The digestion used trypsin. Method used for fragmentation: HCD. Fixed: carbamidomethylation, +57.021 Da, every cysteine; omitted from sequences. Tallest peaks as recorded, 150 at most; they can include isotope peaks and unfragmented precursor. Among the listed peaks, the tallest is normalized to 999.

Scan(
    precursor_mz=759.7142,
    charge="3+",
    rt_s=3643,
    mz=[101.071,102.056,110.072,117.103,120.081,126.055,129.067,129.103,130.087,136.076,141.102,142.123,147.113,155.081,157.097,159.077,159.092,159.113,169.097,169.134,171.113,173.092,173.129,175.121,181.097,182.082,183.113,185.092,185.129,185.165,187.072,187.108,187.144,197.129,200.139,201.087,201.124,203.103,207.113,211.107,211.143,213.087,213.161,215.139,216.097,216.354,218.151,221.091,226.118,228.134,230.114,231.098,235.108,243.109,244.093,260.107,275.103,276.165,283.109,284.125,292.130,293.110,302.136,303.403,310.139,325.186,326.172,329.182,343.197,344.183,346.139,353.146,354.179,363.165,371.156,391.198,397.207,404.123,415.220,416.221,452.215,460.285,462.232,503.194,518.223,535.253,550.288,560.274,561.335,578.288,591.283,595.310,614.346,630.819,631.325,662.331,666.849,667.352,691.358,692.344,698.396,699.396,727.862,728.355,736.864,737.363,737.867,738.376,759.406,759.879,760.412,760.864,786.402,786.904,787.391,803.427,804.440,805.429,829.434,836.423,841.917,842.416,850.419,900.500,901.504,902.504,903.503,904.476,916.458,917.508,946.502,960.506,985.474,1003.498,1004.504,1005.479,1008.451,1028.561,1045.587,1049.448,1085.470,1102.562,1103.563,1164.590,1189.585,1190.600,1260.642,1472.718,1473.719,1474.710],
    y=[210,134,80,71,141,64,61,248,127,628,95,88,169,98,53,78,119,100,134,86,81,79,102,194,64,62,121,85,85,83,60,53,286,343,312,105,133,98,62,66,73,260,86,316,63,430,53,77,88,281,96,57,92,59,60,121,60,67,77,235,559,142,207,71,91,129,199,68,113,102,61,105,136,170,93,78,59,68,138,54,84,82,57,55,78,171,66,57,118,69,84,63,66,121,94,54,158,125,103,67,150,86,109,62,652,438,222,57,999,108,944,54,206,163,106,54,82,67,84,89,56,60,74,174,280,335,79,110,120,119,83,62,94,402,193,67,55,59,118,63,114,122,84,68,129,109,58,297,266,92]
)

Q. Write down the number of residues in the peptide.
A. 21 residues.

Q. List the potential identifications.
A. LTEAYQVPDASVSSMHTALTR
Confidence: near certain

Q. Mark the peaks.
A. [(736.864, "y14(2+)"), (136.076, "Y immonium"), (737.363, "y14(2+) isotope"), (1003.498, "y9"), (197.129, "b2-H2O"), (215.139, "b2"), (1472.718, "y14"), (187.144, "a2"), (1473.719, "y14 isotope"), (284.125, "internal PDA"), (737.867, "y14(2+) 2nd isotope"), (101.071, "Q immonium"), (302.136, "internal TEA"), (786.402, "y15(2+)"), (326.172, "b3-H2O"), (175.121, "y1"), (1004.504, "y9 isotope"), (363.165, "internal AYQ"), (786.904, "y15(2+) isotope"), (698.396, "y6"), (415.220, "b4"), (102.056, "E immonium"), (1189.585, "y11"), (325.186, "internal QVP"), (1102.562, "y10"), (630.819, "y12(2+)"), (916.458, "y8"), (561.335, "y5"), (727.862, "y14-H2O(2+)"), (787.391, "b7-H2O"), (344.183, "b3"), (631.325, "y12(2+) isotope"), (985.474, "y9-H2O"), (371.156, "internal PDAS"), (1474.710, "y14 2nd isotope"), (699.396, "y6 isotope"), (1103.563, "y10 isotope"), (829.434, "y7"), (460.285, "y4"), (110.072, "H immonium"), (391.198, "internal YQV"), (850.419, "y16(2+)"), (578.288, "b5"), (276.165, "y2"), (550.288, "a5"), (595.310, "y11(2+)"), (842.416, "y16-NH3(2+) isotope"), (397.207, "b4-H2O"), (1260.642, "y12"), (560.274, "b5-H2O"), (462.232, "internal AYQV"), (841.917, "y16-NH3(2+)"), (416.221, "b4 isotope")]

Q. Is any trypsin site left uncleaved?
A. No site was missed.

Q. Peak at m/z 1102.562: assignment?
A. The peak at m/z 1102.562 belongs to y10, i.e. the last 10 residues (VSSMHTALTR), charge 1+.

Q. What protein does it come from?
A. Acid sphingomyelinase-like phosphodiesterase 3b (Smpdl3b, P58242, Mus musculus), residues 361 to 381.